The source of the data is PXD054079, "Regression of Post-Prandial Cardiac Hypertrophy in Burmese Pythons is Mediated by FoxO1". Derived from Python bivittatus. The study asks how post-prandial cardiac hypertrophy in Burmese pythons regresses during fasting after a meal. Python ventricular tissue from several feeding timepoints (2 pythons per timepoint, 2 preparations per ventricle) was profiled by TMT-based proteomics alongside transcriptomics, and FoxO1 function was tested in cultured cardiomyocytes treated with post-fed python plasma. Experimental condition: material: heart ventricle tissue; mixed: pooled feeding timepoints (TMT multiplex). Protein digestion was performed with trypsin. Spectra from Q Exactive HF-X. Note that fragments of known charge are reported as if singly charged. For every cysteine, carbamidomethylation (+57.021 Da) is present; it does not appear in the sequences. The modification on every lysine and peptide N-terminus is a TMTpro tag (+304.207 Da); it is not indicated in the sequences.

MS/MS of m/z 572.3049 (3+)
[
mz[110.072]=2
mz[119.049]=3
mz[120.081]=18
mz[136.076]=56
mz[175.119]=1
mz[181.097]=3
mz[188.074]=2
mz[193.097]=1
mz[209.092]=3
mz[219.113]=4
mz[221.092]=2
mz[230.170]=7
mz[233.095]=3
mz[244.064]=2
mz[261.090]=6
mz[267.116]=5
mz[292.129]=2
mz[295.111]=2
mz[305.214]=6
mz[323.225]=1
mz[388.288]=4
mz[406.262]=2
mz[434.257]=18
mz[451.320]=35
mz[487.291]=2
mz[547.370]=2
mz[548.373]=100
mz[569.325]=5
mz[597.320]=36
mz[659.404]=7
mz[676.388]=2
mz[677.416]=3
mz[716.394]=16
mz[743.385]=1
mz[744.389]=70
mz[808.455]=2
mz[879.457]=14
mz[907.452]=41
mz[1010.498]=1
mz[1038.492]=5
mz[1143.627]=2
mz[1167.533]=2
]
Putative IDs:
* EYFYMEPK, 0.99
PTMs: only the fixed ones; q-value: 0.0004; From protein: NAD(P) transhydrogenase, mitochondrial (LOC103052898, A0A9F2NHG5); Residues: 400-407; Species: Python bivittatus; Residues the ladder does not order: none
Peak identities:
y2: 548.37
b3: 744.39
immonium Y: 136.08
b4: 907.45
b2: 597.32
y1: 451.32
b1: 434.26
immonium F: 120.08
a3: 716.39
a4: 879.46
y3-H2O: 659.40
whole tag: 305.21
ME internal: 261.09
a2: 569.33
YM-CO internal: 267.12
b5: 1038.49
y3: 677.42
ME-CO internal: 233.10
y4: 808.46
a1: 406.26
YM internal: 295.11
b6: 1167.53
a5: 1010.50